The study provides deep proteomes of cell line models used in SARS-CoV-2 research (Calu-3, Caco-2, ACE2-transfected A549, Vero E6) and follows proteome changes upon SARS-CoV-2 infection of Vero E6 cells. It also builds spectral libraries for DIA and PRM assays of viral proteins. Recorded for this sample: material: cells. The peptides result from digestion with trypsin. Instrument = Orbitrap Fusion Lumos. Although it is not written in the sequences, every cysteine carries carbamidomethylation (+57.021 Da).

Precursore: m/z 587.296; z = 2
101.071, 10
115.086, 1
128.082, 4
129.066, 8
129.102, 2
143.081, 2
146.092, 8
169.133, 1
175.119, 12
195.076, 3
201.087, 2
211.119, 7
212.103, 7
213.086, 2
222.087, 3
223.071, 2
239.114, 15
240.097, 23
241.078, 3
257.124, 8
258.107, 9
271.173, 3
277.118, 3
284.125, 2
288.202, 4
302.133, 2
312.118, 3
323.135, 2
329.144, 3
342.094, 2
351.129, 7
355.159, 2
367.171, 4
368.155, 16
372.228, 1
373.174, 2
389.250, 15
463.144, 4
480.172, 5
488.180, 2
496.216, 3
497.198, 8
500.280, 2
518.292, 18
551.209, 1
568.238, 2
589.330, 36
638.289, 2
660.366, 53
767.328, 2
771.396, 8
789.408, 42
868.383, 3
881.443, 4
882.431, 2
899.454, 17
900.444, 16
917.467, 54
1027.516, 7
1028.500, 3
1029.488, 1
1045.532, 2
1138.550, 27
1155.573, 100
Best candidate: QQQEAAETIR
How sure: high, 99%
Modifications: none | Calculated mass: 1172.5786 Da | Explained intensity: 66% | Bond coverage: 9 of 9 | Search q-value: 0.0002 | Measured neutral mass: 1172.577 Da | Residues the ladder does not order: none
Ion assignments:
101.071, 10 [a1]
115.086, 1 [int AA-CO]
128.082, 4 [none]
129.066, 8 [none]
129.102, 2 [none]
143.081, 2 [int AA]
146.092, 8 [none]
169.133, 1 [none]
175.119, 12 [y1]
195.076, 3 [none]
201.087, 2 [int EA]
211.119, 7 [none]
212.103, 7 [none]
213.086, 2 [none]
222.087, 3 [none]
223.071, 2 [none]
239.114, 15 [b2-H2O]
240.097, 23 [b2-NH3]
241.078, 3 [none]
257.124, 8 [b2]
258.107, 9 [int QE]
271.173, 3 [y2-NH3]
277.118, 3 [none]
284.125, 2 [int AET-H2O]
288.202, 4 [y2]
302.133, 2 [int AET]
312.118, 3 [none]
323.135, 2 [none]
329.144, 3 [int QEA]
342.094, 2 [none]
351.129, 7 [none]
355.159, 2 [none]
367.171, 4 [b3-H2O]
368.155, 16 [b3-NH3]
372.228, 1 [y3-NH3]
373.174, 2 [int AAET]
389.250, 15 [y3]
463.144, 4 [none]
480.172, 5 [none]
488.180, 2 [none]
496.216, 3 [b4-H2O]
497.198, 8 [b4-NH3]
500.280, 2 [y4-H2O]
518.292, 18 [y4]
551.209, 1 [none]
568.238, 2 [b5-NH3]
589.330, 36 [y5]
638.289, 2 [b6-H2O]
660.366, 53 [y6]
767.328, 2 [b7-H2O]
771.396, 8 [y7-H2O]
789.408, 42 [y7]
868.383, 3 [b8-H2O]
881.443, 4 [none]
882.431, 2 [none]
899.454, 17 [y8-H2O]
900.444, 16 [y8-NH3]
917.467, 54 [y8]
1027.516, 7 [y9-H2O]
1028.500, 3 [y9-NH3]
1029.488, 1 [none]
1045.532, 2 [y9]
1138.550, 27 [none]
1155.573, 100 [none]